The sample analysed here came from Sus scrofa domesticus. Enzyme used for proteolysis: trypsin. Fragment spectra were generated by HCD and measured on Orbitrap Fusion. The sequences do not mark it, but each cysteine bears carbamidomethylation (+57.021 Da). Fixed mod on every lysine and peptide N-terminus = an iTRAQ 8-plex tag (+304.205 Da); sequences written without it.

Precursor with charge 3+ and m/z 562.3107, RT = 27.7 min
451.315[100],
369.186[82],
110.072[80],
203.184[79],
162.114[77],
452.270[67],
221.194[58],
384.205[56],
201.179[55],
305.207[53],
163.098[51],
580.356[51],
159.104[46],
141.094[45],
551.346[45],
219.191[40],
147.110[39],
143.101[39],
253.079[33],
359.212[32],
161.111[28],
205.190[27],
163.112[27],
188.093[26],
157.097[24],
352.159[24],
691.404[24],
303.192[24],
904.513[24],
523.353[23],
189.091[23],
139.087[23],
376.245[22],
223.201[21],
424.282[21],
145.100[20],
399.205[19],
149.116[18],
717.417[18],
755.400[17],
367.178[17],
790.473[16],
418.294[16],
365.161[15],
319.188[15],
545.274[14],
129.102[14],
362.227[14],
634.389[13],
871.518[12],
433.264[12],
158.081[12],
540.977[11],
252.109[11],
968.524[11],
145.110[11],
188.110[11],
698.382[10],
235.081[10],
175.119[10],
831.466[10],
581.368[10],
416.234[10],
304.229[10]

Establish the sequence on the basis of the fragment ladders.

The precursor's neutral mass is 1683.910 Da, given m/z 562.3107 and charge 3+.

y ladder, starting at 19.018 for water plus a proton, read from the C-terminus:
y1 451.315: +432.297 = K(+304.21)
y2 580.356: +129.041 = E
y3 717.417: +137.061 = H
y4 831.466: +114.049 = N
Beyond the last y ion, up to the whole peptide (MH+): 853.45 = a gap that this step does not resolve

From the N-terminus, the b series, with one proton (1.007) as its origin:
b2 551.346: +550.339 = maybe F + V, after taking off the terminal +304.21; order not shown
b3 698.382: +147.036 = M(+15.99)
b4 755.400: +57.018 = G
b6 968.524: +213.124 = maybe G + R, or N + V; order not shown
The last b ion falls 698.38 short of MH+ minus water, which corresponds to a gap that this step does not resolve

Between the cleavages of b 755.400 and y 831.466, by the precursor mass: 99.06 = V

Reading, N- to C-terminus: [gap 550.339]M(+15.99)GVNHEK (unresolved stretches are given as masses).

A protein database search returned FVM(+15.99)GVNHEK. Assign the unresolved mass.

550.339 = (+304.21)-FV (calculated 550.342)
The peptide's calculated mass is 1683.923 Da.

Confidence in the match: confident
What each peak is:
y1 451.315
imm H 110.072
y2 580.356
b2 551.346
y3++ 359.212
b4-CH4SO 691.404
b6-CH4SO 904.513
a2 523.353
a1 424.282
y3 717.417
b4 755.400
b5-CH4SO 790.473
p-CH4SO+++ 540.977
b6 968.524
b3 698.382
y4 831.466
y4++ 416.234